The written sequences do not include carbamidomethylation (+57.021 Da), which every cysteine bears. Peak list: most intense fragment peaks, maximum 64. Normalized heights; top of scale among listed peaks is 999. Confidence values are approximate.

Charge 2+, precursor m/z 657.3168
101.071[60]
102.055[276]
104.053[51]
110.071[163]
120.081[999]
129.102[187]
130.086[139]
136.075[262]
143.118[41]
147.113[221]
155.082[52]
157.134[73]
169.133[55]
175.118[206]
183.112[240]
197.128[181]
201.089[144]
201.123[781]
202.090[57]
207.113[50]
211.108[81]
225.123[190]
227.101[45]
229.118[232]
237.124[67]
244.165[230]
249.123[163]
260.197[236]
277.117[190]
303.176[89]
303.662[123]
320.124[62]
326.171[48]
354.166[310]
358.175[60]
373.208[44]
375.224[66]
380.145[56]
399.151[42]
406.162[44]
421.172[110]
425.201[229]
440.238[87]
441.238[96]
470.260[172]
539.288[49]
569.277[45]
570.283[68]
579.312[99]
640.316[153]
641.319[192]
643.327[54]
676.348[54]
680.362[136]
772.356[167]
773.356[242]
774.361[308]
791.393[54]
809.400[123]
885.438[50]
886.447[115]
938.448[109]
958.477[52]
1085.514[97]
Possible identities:
* EVFEETGFDIK, 99%
Modifications: none; Monoisotopic mass: 1312.6187 Da; Intensity explained: 43%; Backbone bonds with an ion: 8 of 10; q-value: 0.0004; Protein match: m7GpppN-mRNA hydrolase (DCP2, Q8IU60); Organism: Homo sapiens; Residues the ladder does not order: E1-V2, G7-F8
Peak labels:
102.055,a1
120.081,imm(F)
129.102,y1-H2O
130.086,y1-NH3
147.113,y1
201.123,a2
211.108,b2-H2O
229.118,b2
260.197,y2
320.124,internal-GFD
358.175,b3-H2O
375.224,y3
406.162,internal-FEE
421.172,internal-TGFD
579.312,y5
680.362,y6
791.393,y7-H2O
809.400,y7
938.448,y8
1085.514,y9

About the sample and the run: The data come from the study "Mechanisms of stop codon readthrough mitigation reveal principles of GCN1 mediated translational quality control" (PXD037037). The study covers Caenorhabditis elegans and Homo sapiens. The proteins underwent trypsin digestion. Mass spectrometer Q Exactive HF, fragmentation HCD.